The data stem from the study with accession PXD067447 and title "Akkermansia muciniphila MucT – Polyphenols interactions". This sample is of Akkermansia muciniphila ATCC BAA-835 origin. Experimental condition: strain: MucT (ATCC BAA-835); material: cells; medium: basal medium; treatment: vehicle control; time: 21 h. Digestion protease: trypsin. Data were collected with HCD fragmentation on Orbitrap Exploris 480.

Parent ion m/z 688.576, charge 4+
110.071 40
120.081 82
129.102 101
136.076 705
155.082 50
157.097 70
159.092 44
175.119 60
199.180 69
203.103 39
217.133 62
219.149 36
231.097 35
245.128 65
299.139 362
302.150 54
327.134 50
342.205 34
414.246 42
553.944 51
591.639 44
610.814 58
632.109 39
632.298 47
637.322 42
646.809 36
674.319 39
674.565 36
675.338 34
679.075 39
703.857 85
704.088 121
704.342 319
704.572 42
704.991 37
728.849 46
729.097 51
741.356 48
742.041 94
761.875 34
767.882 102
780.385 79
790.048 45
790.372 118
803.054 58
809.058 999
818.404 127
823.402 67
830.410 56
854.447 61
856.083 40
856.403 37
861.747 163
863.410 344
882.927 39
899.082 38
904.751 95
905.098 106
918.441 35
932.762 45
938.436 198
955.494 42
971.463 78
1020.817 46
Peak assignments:
y1 +R	175.119
y4 +PAA	414.246
y10(2+)	610.814
y11(2+) +W	703.857
y13(2+) +GA	767.882
y14(2+) +T	818.404
y15(2+) +E	882.927
y16(2+) +A	918.441
y20(3+)	790.048
y21(3+) +G	809.058
y22(3+) +Y	863.410
b2 +YY	327.134
a2	299.139
int. ET-CO	203.103
int. ET	231.097
imm(F)	120.081
imm(Y)	136.076
imm(W)	159.092
Sequence: YYGFNRDAETGAWTYREWAPAAR [almost certain]
PTMs: none
Chemical formula: C126H171N35O36
Matched intensity: 51%
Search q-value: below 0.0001
Measured neutral mass: 2750.275 Da